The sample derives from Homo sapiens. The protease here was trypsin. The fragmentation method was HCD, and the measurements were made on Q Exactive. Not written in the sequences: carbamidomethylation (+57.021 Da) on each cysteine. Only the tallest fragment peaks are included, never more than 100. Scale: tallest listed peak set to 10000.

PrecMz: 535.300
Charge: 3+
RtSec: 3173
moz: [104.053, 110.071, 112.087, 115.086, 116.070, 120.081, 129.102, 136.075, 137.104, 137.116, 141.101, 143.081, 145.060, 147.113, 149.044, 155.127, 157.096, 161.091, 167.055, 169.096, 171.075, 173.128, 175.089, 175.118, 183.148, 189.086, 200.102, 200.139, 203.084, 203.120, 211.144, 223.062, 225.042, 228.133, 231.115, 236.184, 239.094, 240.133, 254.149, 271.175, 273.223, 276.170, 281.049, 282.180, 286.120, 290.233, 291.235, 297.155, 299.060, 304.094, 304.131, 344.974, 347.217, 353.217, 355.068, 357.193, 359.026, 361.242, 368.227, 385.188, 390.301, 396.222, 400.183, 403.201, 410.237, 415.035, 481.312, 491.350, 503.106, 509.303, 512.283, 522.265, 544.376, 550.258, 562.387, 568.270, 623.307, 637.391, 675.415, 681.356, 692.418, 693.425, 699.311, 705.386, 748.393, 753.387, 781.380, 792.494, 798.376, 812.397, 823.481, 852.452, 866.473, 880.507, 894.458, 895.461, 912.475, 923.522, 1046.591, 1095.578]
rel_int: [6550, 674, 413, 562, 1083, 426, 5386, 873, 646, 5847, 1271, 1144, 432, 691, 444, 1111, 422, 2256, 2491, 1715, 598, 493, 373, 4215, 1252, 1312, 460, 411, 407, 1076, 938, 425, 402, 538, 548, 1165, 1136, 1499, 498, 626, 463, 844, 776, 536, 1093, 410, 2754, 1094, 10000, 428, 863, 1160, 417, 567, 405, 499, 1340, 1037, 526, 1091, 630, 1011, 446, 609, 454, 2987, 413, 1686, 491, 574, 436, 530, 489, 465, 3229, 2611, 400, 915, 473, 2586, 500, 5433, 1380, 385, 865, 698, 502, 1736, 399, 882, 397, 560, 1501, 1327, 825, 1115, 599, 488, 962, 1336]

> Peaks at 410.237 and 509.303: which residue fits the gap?
Difference 99.066, in line with valine (V) (residue mass 99.068).

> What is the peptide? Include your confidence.
- LPAAGVGDMVMATVK[+8.0142]K[+8.0142] [99%]

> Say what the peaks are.
mz,ion
155.127,y1 +K[+8.0142]
291.235,y2 +K[+8.0142]
390.301,y3 +V
491.350,y4 +T
562.387,y5 +A
693.425,y6 +M
347.217,y6++
792.494,y7 +V
923.522,y8 +M
1095.578,y10 +GD
211.144,b2 +LP
282.180,b3 +A
353.217,b4 +A
410.237,b5 +G
509.303,b6 +V
681.356,b8 +GD
812.397,b9 +M
137.116,y1-H2O
273.223,y2-H2O
544.376,y5-H2O
675.415,y6-H2O
183.148,a2
481.312,a6
200.102,internal-AAG
228.133,internal-AGV
240.133,internal-PAA
286.120,internal-MAT-H2O
297.155,internal-PAAG
304.094,internal-GDM
304.131,internal-MAT
396.222,internal-PAAGV
403.201,internal-VMAT
104.053,imm(M)